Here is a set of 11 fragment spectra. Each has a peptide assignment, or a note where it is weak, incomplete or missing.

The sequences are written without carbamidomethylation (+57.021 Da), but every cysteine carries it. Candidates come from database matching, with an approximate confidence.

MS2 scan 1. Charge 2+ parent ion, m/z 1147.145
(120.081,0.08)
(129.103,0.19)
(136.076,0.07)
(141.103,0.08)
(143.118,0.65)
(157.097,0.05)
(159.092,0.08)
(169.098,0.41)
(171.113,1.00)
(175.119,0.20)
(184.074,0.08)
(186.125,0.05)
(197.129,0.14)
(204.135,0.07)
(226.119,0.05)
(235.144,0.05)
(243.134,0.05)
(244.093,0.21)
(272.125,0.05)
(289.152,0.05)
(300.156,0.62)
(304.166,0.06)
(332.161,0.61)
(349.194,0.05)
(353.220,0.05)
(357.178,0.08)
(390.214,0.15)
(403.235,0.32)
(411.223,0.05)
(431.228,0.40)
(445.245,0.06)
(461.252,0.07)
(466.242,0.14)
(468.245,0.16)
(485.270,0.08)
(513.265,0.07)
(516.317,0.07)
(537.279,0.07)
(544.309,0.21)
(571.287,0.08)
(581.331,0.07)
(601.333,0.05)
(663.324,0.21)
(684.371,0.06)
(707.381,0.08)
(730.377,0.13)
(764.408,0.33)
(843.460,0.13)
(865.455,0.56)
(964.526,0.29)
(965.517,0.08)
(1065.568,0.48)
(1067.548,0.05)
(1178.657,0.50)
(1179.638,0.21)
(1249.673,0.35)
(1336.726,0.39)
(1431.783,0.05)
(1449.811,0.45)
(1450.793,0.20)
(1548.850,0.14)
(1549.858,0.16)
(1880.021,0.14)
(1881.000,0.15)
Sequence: GLELPAYVLSALTVTGGIAGYAR selected as M+1 - 99%
Backbone bonds with an ion: 15 of 22
Organism: Neurospora crassa
Fragment annotation:
imm(Y): 136.076
int. PA-CO: 141.103
a2: 143.118
int. PA: 169.098
b2: 171.113
y1: 175.119
int. LE: 243.134
b3: 300.156
int. PAY: 332.161
int. ELPA: 411.223
int. PAYV: 431.228
int. LPAY: 445.245
y4: 466.242
y5: 537.279
b6: 581.331
y7: 707.381
y8: 764.408
b8: 843.460
y9: 865.455
y10: 964.526
y11: 1065.568
y12: 1178.657
y14: 1336.726
y15-H2O: 1431.783
y15: 1449.811
y19: 1880.021

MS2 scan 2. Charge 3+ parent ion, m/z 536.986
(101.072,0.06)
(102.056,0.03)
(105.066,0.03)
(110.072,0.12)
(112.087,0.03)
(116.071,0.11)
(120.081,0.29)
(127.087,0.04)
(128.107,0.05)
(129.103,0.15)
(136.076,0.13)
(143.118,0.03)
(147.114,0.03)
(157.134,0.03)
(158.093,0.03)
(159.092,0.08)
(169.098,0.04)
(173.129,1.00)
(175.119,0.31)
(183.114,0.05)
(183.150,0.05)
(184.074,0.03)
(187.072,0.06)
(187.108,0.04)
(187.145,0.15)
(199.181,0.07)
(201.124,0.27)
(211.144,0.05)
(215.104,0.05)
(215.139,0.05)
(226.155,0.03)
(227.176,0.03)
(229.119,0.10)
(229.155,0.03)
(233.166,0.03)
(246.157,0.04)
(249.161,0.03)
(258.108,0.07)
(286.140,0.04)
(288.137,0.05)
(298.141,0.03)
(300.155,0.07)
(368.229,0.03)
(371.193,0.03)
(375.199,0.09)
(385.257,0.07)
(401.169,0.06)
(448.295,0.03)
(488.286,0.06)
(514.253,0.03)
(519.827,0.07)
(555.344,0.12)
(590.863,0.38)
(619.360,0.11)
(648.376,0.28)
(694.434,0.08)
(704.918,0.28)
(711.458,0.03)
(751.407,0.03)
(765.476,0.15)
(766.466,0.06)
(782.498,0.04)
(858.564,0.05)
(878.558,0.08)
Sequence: SILDAAE[+14.0157]IAGLRPLR - 90%
Backbone bonds with an ion: 10 of 14
Organism: Neurospora crassa
Fragment annotation:
imm(R-NH3): 112.087
y1-NH3: 158.093
a2: 173.129
y1: 175.119
b2-H2O: 183.114
int. PL-CO: 183.150
int. DA: 187.072
int. AE[+14.0157]-CO: 187.108
int. IL-CO: 199.181
b2: 201.124
int. PL: 211.144
int. AE[+14.0157]: 215.104
int. IL: 227.176
int. LD: 229.119
int. DAA: 258.108
int. AAE[+14.0157]: 286.140
int. LDA: 300.155
y3-NH3: 368.229
int. LDAA: 371.193
y3: 385.257
int. DAAE[+14.0157]: 401.169
y8^2: 448.295
y9^2: 519.827
y10^2: 555.344
y11^2: 590.863
y12^2: 648.376
y6-NH3: 694.434
y13^2: 704.918
y6: 711.458
y7-NH3: 765.476
y7: 782.498
y8-NH3: 878.558

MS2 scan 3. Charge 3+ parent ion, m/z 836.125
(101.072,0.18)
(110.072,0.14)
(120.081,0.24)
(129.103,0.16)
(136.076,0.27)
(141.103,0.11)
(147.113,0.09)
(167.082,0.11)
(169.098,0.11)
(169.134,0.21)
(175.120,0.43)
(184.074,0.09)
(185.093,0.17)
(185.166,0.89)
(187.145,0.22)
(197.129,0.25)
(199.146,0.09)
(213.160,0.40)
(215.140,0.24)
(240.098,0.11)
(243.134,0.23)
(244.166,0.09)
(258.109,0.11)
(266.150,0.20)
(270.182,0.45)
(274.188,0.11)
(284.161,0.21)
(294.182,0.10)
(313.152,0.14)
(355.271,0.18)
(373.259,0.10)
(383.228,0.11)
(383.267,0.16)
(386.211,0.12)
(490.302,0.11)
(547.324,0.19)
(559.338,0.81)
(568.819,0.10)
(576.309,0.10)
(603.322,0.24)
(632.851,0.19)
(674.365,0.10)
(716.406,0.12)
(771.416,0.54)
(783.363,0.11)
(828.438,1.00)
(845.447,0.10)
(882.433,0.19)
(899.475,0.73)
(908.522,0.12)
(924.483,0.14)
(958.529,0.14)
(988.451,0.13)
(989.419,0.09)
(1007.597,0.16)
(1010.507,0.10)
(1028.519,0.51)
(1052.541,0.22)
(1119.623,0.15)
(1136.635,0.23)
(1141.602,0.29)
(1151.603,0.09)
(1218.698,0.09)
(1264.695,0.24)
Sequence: VIGLVTSHTVEQVLEAGPDWVVR selected as M+2 - 99%
Backbone bonds with an ion: 17 of 22
Organism: Neurospora crassa
Fragment annotation:
imm(Q): 101.072
imm(H): 110.072
y1: 175.120
a2: 185.166
int. VV: 199.146
b2: 213.160
int. LE-CO: 215.140
int. EQ-H2O: 240.098
int. LE: 243.134
int. EQ: 258.109
b3: 270.182
y2: 274.188
a4: 355.271
y3: 373.259
b4: 383.267
y6^2: 386.211
y4: 559.338
b11^2: 568.819
b12^2: 632.851
y5: 674.365
y6: 771.416
y7: 828.438
y8: 899.475
b9: 908.522
b10: 1007.597
y9-H2O: 1010.507
y9: 1028.519
y19-H2O^2: 1052.541
b11: 1136.635
y10: 1141.602
b12: 1264.695

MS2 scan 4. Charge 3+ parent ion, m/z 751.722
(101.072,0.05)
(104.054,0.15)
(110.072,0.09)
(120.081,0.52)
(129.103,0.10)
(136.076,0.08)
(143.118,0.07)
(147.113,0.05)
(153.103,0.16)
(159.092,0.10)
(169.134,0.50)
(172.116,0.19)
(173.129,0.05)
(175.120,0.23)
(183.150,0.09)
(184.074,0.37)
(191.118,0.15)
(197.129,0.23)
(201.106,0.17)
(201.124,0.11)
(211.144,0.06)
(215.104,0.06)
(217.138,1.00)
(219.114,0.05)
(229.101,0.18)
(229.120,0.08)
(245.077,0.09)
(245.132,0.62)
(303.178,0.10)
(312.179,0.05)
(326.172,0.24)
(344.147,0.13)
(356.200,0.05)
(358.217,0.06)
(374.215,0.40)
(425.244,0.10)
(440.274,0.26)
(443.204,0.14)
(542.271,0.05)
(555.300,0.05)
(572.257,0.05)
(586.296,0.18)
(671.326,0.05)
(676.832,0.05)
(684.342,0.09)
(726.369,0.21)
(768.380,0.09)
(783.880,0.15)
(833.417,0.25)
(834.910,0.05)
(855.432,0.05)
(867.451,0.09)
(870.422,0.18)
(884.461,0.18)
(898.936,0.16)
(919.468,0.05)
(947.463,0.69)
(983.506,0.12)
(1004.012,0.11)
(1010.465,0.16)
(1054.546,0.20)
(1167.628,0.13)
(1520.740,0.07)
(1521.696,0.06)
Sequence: FAPVEVVDEVIALWEDHRK selected as M+1 - 90%
Backbone bonds with an ion: 10 of 18
Organism: Neurospora crassa
Fragment annotation:
imm(H): 110.072
imm(F): 120.081
y1-H2O: 129.103
y1: 147.113
imm(W): 159.092
a2: 191.118
b2: 219.114
int. PVE: 326.172
int. VDE: 344.147
y3: 440.274
y4: 555.300
y5: 684.342
y6: 870.422
y15^2: 919.468
y7: 983.506
y8: 1054.546
y9: 1167.628

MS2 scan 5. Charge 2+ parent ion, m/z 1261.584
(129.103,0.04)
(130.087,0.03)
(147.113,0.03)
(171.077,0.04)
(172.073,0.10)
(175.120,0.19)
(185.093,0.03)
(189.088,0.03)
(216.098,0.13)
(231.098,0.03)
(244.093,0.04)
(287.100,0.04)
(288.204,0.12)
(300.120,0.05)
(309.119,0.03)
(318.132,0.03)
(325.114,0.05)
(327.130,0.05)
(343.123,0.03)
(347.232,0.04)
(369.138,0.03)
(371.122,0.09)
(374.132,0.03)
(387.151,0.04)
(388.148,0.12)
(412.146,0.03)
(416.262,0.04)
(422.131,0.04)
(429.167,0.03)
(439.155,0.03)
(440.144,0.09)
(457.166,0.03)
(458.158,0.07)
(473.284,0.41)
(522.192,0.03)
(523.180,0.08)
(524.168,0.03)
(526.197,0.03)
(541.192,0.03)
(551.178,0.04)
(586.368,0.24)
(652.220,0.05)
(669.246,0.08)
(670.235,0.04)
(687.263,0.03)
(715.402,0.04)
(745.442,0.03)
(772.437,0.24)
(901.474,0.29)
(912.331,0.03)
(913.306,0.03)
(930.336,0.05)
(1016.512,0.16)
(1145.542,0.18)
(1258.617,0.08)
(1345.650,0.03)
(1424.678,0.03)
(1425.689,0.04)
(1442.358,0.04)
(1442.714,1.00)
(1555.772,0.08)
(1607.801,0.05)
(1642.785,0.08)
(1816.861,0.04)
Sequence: TNGDSTESSSLPSLEDEGEIGQLR selected as M+1 - 99%
Backbone bonds with an ion: 17 of 23
Organism: Neurospora crassa
Fragment annotation:
int. ST-H2O: 171.077
int. NG: 172.073
y1: 175.120
int. PS: 185.093
int. ST: 189.088
b2: 216.098
int. TE: 231.098
int. NGD: 287.100
y2: 288.204
int. STE-H2O: 300.120
int. STE: 318.132
b4-NH3: 371.122
int. NGDS: 374.132
b4: 388.148
y3: 416.262
b5-H2O: 457.166
b5-NH3: 458.158
y4: 473.284
y5: 586.368
b7-H2O: 687.263
y6: 715.402
y7: 772.437
y8: 901.474
y9: 1016.512
y10: 1145.542
y11: 1258.617
y12: 1345.650
y13-H2O: 1424.678
y13-NH3: 1425.689
y13: 1442.714
y14: 1555.772
y17: 1816.861

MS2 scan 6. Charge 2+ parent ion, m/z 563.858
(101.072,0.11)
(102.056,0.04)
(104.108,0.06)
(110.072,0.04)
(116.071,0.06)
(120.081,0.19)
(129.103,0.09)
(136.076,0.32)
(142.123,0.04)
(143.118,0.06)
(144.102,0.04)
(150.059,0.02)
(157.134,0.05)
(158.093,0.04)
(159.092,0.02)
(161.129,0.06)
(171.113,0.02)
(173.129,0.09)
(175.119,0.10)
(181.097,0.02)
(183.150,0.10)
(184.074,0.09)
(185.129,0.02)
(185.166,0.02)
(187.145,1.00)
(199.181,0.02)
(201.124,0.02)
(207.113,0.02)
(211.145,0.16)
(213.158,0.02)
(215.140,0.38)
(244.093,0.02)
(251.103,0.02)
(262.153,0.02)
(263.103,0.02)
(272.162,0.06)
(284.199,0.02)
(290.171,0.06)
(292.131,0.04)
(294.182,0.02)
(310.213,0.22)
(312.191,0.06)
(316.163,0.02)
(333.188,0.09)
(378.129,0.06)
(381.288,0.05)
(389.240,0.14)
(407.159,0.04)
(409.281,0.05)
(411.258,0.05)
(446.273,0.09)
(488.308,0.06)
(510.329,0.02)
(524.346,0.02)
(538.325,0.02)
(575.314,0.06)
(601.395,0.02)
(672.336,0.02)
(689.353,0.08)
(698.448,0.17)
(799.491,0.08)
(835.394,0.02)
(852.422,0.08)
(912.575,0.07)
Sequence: TLLTPLVVEK[+14.0157] - 75% / TLLTPLVVE[+14.0157]K - 10%
Organism: Neurospora crassa
Fragment annotation for the first candidate:
imm(E): 102.056
y1-H2O: 143.118
y1-NH3: 144.102
y1: 161.129
int. PL-CO: 183.150
int. LV-CO: 185.166
a2: 187.145
int. PL: 211.145
int. LV: 213.158
b2: 215.140
y2-H2O: 272.162
y2: 290.171
int. LTP-H2O: 294.182
b3-H2O: 310.213
int. LTP: 312.191
y3: 389.240
int. PLVV: 409.281
b4-H2O: 411.258
y4: 488.308
int. PLVVE: 538.325
y5: 601.395
y6: 698.448
y7: 799.491
y8: 912.575

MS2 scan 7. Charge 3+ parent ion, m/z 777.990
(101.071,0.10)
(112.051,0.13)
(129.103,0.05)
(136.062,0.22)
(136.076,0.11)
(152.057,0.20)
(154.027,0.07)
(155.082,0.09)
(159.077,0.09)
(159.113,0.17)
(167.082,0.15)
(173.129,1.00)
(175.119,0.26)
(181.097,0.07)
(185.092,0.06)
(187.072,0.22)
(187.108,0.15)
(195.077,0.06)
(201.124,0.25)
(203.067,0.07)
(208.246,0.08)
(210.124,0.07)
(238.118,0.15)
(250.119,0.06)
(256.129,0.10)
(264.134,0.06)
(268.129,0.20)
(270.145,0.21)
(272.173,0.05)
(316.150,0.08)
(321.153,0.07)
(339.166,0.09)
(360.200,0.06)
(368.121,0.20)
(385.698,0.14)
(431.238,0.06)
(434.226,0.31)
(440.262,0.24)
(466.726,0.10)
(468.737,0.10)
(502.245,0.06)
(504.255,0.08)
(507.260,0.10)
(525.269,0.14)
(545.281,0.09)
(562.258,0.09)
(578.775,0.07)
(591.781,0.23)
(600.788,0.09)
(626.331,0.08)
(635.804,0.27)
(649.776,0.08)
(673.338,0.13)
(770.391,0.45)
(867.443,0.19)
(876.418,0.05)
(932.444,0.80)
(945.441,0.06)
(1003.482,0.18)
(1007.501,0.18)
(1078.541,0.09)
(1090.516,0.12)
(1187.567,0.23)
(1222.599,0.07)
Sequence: TVDSDSGYGEGSAAS[+79.9663]PPGANAANR selected as M+1 - 99%
Backbone bonds with an ion: 9 of 23
Organism: Neurospora crassa
Fragment annotation:
imm(Y): 136.076
a2: 173.129
y1: 175.119
b2: 201.124
b3: 316.150
y3: 360.200
y8^2: 385.698
y4: 431.238
y9^2: 434.226
y10-H3PO4^2: 468.737
y11-H3PO4^2: 504.255
y5: 545.281
y7: 673.338
y8: 770.391
y9: 867.443
y11-H3PO4: 1007.501
y12-H3PO4: 1078.541
y14-H3PO4: 1222.599

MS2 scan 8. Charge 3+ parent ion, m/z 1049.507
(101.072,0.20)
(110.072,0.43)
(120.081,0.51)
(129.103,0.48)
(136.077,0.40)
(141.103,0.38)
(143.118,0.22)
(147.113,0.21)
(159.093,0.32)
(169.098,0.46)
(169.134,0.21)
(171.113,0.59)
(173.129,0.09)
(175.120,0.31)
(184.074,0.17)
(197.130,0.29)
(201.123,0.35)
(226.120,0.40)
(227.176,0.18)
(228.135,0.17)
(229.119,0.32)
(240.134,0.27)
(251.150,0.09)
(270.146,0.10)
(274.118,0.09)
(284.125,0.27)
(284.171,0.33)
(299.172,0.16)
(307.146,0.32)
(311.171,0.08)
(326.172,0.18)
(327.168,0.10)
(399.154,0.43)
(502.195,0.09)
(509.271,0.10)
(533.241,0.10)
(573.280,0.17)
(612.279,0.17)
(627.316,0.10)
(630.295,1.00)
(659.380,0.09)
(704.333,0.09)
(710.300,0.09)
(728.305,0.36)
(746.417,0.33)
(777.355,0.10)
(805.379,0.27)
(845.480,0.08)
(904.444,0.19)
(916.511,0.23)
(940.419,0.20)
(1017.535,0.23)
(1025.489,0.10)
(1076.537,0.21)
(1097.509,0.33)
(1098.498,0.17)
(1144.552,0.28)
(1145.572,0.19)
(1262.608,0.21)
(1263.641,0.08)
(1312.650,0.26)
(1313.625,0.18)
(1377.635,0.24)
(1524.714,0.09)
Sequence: VAVPVEN[+0.9840]EDGTTGVSWDEQIIVTASFDHK selected as M+2 - 50% / VAVPVENEDGTTGVSWDEQIIVTASFDHK selected as M+3 - 25% / VAVPVENEDGTTGVSWDEQ[+0.9840]IIVTASFDHK selected as M+2 - 15%
Organism: Neurospora crassa
Fragment annotation for the first candidate:
imm(Q): 101.072
imm(H): 110.072
imm(F): 120.081
y1-H2O: 129.103
a2: 143.118
y1: 147.113
imm(W): 159.093
b2: 171.113
y2: 284.171
int. PVE: 326.172
y9^2: 509.271
y6: 704.333
y7: 805.379
y8: 904.444
y9: 1017.535
y21-H2O^2: 1144.552

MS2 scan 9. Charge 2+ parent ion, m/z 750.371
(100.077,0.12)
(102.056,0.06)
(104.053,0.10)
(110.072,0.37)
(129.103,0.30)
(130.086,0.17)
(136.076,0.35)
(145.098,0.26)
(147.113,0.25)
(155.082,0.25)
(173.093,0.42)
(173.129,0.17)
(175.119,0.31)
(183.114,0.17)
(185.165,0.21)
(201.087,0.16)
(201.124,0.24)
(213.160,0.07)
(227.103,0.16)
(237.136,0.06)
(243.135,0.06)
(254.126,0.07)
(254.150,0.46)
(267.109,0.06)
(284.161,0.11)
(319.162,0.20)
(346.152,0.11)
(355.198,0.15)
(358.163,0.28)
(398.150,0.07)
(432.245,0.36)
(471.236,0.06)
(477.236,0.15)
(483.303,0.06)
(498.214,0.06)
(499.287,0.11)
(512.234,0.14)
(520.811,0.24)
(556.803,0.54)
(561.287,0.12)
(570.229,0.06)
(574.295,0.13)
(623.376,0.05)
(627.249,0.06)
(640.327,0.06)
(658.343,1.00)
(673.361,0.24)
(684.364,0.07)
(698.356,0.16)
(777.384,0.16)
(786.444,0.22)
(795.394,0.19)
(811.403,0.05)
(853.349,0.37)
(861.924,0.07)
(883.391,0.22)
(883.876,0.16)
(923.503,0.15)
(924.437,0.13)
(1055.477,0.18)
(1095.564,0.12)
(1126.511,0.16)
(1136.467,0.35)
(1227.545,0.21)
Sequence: ATVTAMEHPELGDK selected as M+1 - 99%
Backbone bonds with an ion: 11 of 13
Organism: Neurospora crassa
Fragment annotation:
imm(E): 102.056
imm(M): 104.053
imm(H): 110.072
y1-H2O: 129.103
y1-NH3: 130.086
a2: 145.098
y1: 147.113
b2-H2O: 155.082
b2: 173.093
int. TV-CO: 173.129
int. TV-H2O: 183.114
int. TV: 201.124
int. PE: 227.103
int. EL: 243.135
b3-H2O: 254.150
int. EH: 267.109
y3: 319.162
b4-H2O: 355.198
int. MEH: 398.150
y4: 432.245
int. PELGD: 512.234
y5: 561.287
y6-H2O: 640.327
y6: 658.343
y7-H2O: 777.384
y7: 795.394
y8: 924.437
y9: 1055.477
y10: 1126.511
y11: 1227.545

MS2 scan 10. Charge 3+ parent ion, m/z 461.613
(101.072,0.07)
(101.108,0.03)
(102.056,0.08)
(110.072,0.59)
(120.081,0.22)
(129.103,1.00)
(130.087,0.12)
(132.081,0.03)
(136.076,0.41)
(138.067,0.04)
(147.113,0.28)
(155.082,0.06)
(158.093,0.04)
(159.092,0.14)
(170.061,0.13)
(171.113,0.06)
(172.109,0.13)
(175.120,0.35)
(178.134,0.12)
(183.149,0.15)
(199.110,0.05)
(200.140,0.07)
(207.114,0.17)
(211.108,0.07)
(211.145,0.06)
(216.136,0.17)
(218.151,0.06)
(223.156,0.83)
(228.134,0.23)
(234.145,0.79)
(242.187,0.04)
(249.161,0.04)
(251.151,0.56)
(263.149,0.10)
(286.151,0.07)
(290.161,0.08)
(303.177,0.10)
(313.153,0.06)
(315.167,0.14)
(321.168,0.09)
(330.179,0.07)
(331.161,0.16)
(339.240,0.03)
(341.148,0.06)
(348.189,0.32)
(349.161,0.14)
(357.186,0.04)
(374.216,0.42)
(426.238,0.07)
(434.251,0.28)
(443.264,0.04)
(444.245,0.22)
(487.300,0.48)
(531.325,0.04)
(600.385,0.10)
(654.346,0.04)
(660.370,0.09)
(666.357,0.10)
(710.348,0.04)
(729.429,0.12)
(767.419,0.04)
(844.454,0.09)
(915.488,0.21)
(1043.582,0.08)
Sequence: KPLKADEILAQR selected as M+1 - 99%
Backbone bonds with an ion: 9 of 11
Organism: Neurospora crassa
Fragment annotation:
imm(Q): 101.072
a1: 101.108
imm(E): 102.056
y1-NH3: 158.093
y1: 175.120
y2-NH3: 286.151
y2: 303.177
b3: 339.240
y3-NH3: 357.186
y3: 374.216
y4: 487.300
b10-H2O^2: 531.325
y5: 600.385
y6: 729.429
y7: 844.454
y8: 915.488
y9: 1043.582

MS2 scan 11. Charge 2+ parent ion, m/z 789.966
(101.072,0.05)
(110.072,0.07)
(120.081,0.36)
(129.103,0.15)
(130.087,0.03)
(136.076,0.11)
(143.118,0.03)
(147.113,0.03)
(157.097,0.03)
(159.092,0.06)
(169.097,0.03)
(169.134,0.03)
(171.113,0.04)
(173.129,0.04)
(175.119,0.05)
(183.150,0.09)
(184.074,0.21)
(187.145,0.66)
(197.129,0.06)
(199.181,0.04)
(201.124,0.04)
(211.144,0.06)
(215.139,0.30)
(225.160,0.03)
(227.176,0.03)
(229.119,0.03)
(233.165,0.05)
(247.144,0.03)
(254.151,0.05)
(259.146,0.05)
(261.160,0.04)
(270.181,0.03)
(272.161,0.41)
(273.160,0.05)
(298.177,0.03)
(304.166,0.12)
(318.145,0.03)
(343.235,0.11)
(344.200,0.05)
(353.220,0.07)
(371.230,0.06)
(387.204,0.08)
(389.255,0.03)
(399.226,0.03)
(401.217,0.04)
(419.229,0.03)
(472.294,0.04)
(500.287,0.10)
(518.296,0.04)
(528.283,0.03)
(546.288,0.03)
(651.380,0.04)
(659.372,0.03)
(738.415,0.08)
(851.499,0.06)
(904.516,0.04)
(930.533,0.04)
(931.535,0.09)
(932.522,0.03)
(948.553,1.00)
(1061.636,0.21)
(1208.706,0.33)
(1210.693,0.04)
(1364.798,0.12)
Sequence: no confident match

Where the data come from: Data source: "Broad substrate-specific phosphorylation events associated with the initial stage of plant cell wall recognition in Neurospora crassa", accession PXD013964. Origin (species): Neurospora crassa. The digestion used trypsin. Source instrument: Q Exactive.